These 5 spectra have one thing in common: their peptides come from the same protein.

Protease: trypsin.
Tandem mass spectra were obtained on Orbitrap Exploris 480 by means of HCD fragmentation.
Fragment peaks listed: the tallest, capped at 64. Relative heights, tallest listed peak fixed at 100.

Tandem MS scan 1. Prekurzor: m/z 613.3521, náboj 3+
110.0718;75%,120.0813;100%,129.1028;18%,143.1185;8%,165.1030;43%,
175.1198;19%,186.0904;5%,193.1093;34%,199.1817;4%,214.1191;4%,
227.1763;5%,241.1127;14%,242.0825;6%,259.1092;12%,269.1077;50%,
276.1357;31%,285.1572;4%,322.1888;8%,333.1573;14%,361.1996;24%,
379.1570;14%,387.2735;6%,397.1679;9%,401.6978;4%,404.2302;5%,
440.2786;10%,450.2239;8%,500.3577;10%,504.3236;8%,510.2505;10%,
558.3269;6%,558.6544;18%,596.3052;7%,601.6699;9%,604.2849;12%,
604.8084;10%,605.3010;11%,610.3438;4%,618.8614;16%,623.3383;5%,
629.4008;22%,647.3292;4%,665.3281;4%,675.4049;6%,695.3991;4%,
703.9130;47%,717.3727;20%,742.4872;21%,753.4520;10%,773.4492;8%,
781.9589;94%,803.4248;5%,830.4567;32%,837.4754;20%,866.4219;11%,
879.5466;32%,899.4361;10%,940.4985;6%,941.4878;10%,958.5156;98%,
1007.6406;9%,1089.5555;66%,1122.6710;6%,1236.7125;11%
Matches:
- FQGVGINDKHIEIIVR (prob. 99%)
Matched peaks: 120.0813 (F immonium), 781.9589 (y14(2+)), 110.0718 (H immonium), 703.9130 (y12(2+)), 879.5466 (y7), 276.1357 (b2), 629.4008 (y5), 742.4872 (y6), 837.4754 (y15-NH3(2+)), 175.1198 (y1), 618.8614 (y10(2+)), 333.1573 (b3), 259.1092 (b2-NH3), 1236.7125 (y10), 941.4878 (b9-H2O), 440.2786 (y7(2+)), 753.4520 (y13(2+)), 500.3577 (y4), 1007.6406 (y8), 504.3236 (y8(2+)), 773.4492 (y14-NH3(2+)), 675.4049 (y11(2+)), 387.2735 (y3), 1122.6710 (y9), 227.1763 (int. II), 610.3438 (y10-NH3(2+)), 199.1817 (int. II-CO), 695.3991 (y12-NH3(2+)), 285.1572 (int. QGV), 214.1191 (int. GVG)
Probable second peptide in the scan: HMQLLNEWR/2 at m/z 613.81, with 269.1077 (b2), 361.1996 (y2), 397.1679 (b3), 510.2505 (b4), 604.2849 (y4), 623.3383 (b5), 717.3727 (y5), 830.4567 (y6), 866.4219 (b7), 958.5156 (y7), 1089.5555 (y8)

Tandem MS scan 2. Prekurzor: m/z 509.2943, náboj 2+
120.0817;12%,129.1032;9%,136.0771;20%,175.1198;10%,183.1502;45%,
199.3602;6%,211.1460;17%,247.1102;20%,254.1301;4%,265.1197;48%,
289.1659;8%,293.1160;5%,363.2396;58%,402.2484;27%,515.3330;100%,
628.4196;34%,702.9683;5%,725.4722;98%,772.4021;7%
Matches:
- EYPILLNR (prob. 99%)
Matched peaks: 515.3330 (y4), 725.4722 (y6), 363.2396 (y6(2+)), 265.1197 (a2), 183.1502 (int. PI-CO), 628.4196 (y5), 402.2484 (y3), 136.0771 (Y immonium), 211.1460 (int. PI), 175.1198 (y1), 289.1659 (y2), 293.1160 (b2)

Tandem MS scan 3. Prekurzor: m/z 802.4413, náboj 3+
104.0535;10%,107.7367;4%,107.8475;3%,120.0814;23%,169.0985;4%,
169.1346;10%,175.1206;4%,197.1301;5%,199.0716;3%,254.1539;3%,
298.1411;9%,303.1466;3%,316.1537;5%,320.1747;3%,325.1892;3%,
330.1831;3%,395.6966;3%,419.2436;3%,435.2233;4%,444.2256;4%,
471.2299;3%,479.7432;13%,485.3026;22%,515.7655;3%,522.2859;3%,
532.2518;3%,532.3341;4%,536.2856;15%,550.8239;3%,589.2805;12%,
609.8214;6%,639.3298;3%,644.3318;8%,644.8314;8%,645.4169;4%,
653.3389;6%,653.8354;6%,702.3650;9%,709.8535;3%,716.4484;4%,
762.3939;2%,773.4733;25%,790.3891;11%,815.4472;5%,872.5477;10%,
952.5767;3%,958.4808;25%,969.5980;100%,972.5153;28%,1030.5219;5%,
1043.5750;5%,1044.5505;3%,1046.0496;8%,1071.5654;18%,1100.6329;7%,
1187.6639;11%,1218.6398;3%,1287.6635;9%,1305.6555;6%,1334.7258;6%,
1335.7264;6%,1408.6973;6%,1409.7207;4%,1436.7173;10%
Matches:
- YRPGTNTPAIFSMPVGAILMLR (prob. 99%)
Matched peaks: 969.5980 (y9), 773.4733 (y7), 958.4808 (b9), 120.0814 (F immonium), 485.3026 (y9(2+)), 1071.5654 (b10), 536.2856 (b10(2+)), 479.7432 (b9(2+)), 1187.6639 (y11), 790.3891 (b7), 1436.7173 (b13), 872.5477 (y8), 169.1346 (int. PV-CO), 104.0535 (M immonium), 1287.6635 (b12-H2O), 644.8314 (b12-NH3(2+)), 644.3318 (b12-H2O(2+)), 1100.6329 (y10), 609.8214 (b11(2+)), 1335.7264 (y12 13C), 1305.6555 (b12), 653.8354 (b12(2+) 13C), 1334.7258 (y12), 653.3389 (b12(2+)), 197.1301 (int. PV), 1043.5750 (y20(2+)), 645.4169 (y5), 169.0985 (int. PA), 716.4484 (y6), 444.2256 (b8(2+)), 532.3341 (y4), 435.2233 (b8-H2O(2+)), 175.1206 (y1), 1218.6398 (b11), 320.1747 (b2), 471.2299 (b9-NH3(2+)), 303.1466 (b2-NH3), 709.8535 (b13-H2O(2+)), 254.1539 (int. PVG), 395.6966 (b7(2+)), 550.8239 (y10(2+)), 952.5767 (y9-NH3), 325.1892 (int. PVGA), 419.2436 (y3), 762.3939 (a7)
Probable second peptide in the scan: ESVFPFNRFPGVDVLLGPEMR/3 at m/z 802.75, with 316.1537 (b3), 589.2805 (y5), 702.3650 (y6), 815.4472 (y7)

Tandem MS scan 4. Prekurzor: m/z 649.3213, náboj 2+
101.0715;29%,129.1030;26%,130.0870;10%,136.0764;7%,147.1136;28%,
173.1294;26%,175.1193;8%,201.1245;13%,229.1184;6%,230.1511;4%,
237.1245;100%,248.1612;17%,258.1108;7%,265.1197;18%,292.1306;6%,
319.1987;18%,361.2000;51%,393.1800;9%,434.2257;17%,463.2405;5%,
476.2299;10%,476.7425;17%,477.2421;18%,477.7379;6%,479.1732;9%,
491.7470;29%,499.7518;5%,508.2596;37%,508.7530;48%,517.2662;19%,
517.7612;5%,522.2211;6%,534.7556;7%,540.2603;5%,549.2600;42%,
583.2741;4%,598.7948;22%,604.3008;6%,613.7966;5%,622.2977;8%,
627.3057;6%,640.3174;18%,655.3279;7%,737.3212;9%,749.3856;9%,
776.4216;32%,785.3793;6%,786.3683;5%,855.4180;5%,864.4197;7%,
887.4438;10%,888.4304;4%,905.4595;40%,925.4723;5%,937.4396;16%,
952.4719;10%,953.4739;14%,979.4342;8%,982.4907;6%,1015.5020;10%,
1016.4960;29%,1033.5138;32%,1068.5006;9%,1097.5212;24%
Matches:
- TYQEKVDDATK (prob. 99%)
Matched peaks: 237.1245 (a2), 508.7530 (y9-NH3(2+)), 549.2600 (y5), 905.4595 (y8), 508.2596 (y9-H2O(2+)), 1033.5138 (y9), 776.4216 (y7), 1016.4960 (y9-NH3), 101.0715 (Q immonium), 147.1136 (y1), 129.1030 (y1-H2O), 598.7948 (y10(2+)), 517.2662 (y9(2+)), 265.1197 (b2), 319.1987 (y3), 640.3174 (precursor-H2O(2+)), 434.2257 (y4), 248.1612 (y2), 887.4438 (y8-H2O), 1015.5020 (y9-H2O), 130.0870 (y1-NH3), 749.3856 (b6), 393.1800 (b3), 979.4342 (b8), 136.0764 (Y immonium), 258.1108 (int. QE), 864.4197 (b7), 292.1306 (int. YQ), 522.2211 (b4), 230.1511 (y2-H2O), 888.4304 (y8-NH3)

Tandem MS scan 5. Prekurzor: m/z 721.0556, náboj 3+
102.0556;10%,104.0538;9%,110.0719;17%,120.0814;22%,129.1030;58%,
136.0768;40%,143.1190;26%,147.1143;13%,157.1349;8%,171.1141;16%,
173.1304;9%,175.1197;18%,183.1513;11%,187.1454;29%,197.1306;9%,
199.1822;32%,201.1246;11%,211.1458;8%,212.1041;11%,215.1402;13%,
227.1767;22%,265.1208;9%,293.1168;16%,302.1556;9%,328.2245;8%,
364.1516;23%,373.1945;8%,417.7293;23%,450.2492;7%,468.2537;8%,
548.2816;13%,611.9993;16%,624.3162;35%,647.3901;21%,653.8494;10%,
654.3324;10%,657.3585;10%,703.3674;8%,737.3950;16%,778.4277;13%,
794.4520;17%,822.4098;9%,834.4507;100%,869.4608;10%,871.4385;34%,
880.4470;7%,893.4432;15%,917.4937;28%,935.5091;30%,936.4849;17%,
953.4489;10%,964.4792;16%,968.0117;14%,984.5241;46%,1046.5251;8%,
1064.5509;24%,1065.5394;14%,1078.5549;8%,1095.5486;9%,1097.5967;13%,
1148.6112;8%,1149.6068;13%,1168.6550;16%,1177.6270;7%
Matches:
- GLMAKPSGEIIETPITSNFR (prob. 99%)
Matched peaks: 834.4507 (y7), 984.5241 (b10), 624.3162 (y5), 871.4385 (b9), 199.1822 (int. II-CO), 935.5091 (y8), 187.1454 (int. IT-CO), 917.4937 (y8-H2O), 143.1190 (a2), 1064.5509 (y9), 417.7293 (y7(2+)), 227.1767 (int. II), 120.0814 (F immonium), 175.1197 (y1), 737.3950 (y6), 171.1141 (b2), 215.1402 (int. IT), 1097.5967 (b11), 183.1513 (int. PI-CO), 102.0556 (E immonium), 104.0538 (M immonium), 197.1306 (int. IT-H2O), 302.1556 (b3), 211.1458 (int. PI), 1046.5251 (y9-H2O), 373.1945 (b4), 468.2537 (y8(2+)), 1177.6270 (y10)

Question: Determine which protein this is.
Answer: DNA-directed RNA polymerase subunit beta' (rpoC, A0A4P6HIE3, Solidesulfovibrio carbinolicus).

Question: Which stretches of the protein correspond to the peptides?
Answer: EYPILLNR (425-432), GLMAKPSGEIIETPITSNFR (740-759), TYQEKVDDATK (1040-1050), YRPGTNTPAIFSMPVGAILMLR (1079-1100), FQGVGINDKHIEIIVR (1232-1247).

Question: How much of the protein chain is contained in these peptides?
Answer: covered=77; length=1388 residues; coverage=6%